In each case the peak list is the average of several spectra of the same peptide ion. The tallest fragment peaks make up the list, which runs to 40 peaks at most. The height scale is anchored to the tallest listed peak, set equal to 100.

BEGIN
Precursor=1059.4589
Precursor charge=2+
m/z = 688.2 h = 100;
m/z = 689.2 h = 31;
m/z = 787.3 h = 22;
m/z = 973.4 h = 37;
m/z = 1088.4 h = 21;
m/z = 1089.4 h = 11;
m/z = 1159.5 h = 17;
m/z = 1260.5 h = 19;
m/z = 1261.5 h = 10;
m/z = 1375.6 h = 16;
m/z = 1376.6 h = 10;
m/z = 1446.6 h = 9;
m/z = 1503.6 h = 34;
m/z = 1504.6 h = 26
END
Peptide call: STDPDVGADTADGEVPEEASR
Assignment confidence: probable
Other candidates: nothing close
Backbone bonds with an ion: 9 of 20
Labelled peaks: y(6) 688.2 | y(9) 973.4 | y(15) 1503.6 | y(6) M+1 689.2 | y(15) M+1 1504.6 | y(7) 787.3 | y(10) 1088.4 | y(12) 1260.5 | y(11) 1159.5 | y(13) 1375.6 | y(10) M+1 1089.4 | y(13) M+1 1376.6 | y(12) M+1 1261.5 | y(14) 1446.6

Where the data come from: Sample source (organism): Zea mays. Fragmented using HCD. Fragment masses are of low resolution, good to about 0.5 m/z.